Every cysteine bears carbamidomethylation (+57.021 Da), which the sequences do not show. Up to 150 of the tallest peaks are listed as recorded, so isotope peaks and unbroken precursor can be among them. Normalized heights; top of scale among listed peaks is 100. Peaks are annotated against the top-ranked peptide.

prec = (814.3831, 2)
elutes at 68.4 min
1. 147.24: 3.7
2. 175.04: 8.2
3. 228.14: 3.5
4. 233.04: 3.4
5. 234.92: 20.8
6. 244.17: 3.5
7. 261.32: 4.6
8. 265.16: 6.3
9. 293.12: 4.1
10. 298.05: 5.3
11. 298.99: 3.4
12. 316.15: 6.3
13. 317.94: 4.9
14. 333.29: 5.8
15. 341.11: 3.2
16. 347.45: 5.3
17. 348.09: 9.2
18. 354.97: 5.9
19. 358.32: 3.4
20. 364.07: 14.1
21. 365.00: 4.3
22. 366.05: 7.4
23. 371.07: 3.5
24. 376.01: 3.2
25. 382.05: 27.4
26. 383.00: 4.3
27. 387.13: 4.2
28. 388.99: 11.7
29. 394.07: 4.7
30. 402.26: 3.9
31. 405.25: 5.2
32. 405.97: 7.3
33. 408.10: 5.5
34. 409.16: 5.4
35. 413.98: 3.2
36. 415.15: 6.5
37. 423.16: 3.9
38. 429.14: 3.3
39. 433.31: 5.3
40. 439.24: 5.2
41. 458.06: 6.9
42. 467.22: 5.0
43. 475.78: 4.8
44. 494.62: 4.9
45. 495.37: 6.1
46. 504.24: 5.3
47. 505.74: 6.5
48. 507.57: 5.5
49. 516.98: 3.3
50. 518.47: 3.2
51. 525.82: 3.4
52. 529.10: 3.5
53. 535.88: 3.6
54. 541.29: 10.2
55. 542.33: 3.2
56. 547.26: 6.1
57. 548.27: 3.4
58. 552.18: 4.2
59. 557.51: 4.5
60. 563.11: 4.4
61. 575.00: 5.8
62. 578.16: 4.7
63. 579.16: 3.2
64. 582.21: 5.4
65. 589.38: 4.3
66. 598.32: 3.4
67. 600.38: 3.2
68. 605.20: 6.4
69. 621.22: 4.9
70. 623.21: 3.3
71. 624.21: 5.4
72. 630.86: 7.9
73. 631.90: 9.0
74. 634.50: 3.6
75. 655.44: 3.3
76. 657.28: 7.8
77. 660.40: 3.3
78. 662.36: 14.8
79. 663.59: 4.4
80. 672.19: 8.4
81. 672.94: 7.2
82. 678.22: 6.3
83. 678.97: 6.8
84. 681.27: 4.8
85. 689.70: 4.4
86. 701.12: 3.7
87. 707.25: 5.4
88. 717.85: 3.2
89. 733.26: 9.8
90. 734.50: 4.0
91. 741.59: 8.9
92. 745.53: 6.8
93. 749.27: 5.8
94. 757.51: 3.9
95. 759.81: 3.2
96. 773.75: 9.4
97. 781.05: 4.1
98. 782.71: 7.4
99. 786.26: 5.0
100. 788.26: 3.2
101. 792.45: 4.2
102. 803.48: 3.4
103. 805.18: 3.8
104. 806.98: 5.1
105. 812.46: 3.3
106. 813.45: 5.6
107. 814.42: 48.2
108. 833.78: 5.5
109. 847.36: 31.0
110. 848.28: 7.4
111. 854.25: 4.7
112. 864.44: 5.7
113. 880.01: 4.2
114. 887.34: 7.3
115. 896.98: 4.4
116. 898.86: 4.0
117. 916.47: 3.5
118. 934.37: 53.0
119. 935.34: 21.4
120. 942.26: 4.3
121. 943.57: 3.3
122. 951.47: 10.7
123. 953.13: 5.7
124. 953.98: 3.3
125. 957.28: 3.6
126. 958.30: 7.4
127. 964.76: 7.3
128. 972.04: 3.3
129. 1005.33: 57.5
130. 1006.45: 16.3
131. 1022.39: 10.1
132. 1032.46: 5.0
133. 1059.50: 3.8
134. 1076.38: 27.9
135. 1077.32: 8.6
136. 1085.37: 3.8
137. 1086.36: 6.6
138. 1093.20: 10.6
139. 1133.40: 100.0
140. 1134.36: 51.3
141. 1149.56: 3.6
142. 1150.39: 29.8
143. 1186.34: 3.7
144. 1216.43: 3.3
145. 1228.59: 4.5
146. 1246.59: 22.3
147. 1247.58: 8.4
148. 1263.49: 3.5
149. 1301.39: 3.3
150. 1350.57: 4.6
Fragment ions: 175.04 (y1 +R), 662.36 (y6), 733.26 (y7 +A), 847.36 (y8 +N), 934.37 (y9 +S), 1005.33 (y10 +A), 1076.38 (y11 +A), 1133.40 (y12 +G), 1246.59 (y13 +I), 234.92 (b2 +FS), 382.05 (b3 +M[Oxidation]), 552.18 (b5 +IG), 623.21 (b6 +A), 364.07 (b3-18), 365.00 (b3-18 isotope), 383.00 (b3 isotope), 848.28 (y8 isotope), 935.34 (y9 isotope), 1006.45 (y10 isotope), 1077.32 (y11 isotope), 1134.36 (y12 isotope), 1247.58 (y13 isotope)
Best candidate: FSM[Oxidation]IGAASNAGGEMLR, 0.99
Chemical formula: C67H110N20O23S2 | Calculated mass: 1626.7494 Da | Error: +1.4 ppm | Matched intensity: 42% | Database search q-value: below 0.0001 | Protein: N-acetyl-gamma-glutamyl-phosphate reductase (argC, D6GTX7) | Location: 4-19 | Neutral mass: 1626.752 Da

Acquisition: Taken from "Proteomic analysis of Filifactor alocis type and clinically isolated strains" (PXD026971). Derived from Filifactor alocis. The sample was digested using trypsin. Acquired on Orbitrap Fusion with HCD. MS2 resolution: low (0.5 m/z tolerance).